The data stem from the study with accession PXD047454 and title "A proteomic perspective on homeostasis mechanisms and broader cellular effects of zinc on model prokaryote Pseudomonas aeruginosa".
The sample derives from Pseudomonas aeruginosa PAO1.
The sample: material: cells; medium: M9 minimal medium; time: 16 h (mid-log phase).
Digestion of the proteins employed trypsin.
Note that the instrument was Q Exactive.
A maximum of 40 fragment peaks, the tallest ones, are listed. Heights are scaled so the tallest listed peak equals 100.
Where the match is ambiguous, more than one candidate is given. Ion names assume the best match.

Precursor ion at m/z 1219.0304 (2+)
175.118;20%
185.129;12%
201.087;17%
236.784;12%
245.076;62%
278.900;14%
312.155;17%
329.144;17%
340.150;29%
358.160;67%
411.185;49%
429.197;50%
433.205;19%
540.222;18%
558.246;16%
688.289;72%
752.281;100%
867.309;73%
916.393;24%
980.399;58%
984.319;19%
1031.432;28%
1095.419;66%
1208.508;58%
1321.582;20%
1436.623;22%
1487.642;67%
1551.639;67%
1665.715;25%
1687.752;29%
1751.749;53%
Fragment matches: y1 +R 175.118, y3 +EE 433.205, y6 +GM(+15.99)D 752.281, y7 +D 867.309, y8 +I 980.399, y9 +D 1095.419, y10 +L 1208.508, y11 +L 1321.582, y12 +D 1436.623, y13 +D 1551.639, y15 +SI 1751.749, b2 +ED 245.076, b3 +L 358.160, b4 +A 429.197, b5 +E 558.246, y6-CH4SO 688.289, y8-CH4SO 916.393, y13-CH4SO 1487.642, y15-CH4SO 1687.752, y18-H2O²⁺ 1031.432, b3-H2O 340.150, b4-H2O 411.185, b5-H2O 540.222, internal-LA 185.129, internal-AE 201.087, internal-AEQ 329.144
Hits:
* EDLAEQSIDDLLDIDGM(+15.99)DEER | 99%
Modifications: oxidation on M17; Formula: C98H157N25O45S; Monoisotopic mass: 2436.0486 Da; Backbone bonds with an ion: 15 of 20; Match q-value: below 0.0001; Organism: Pseudomonas aeruginosa; Residues whose order the peaks leave open: E1-D2, S7-I8, G16-D18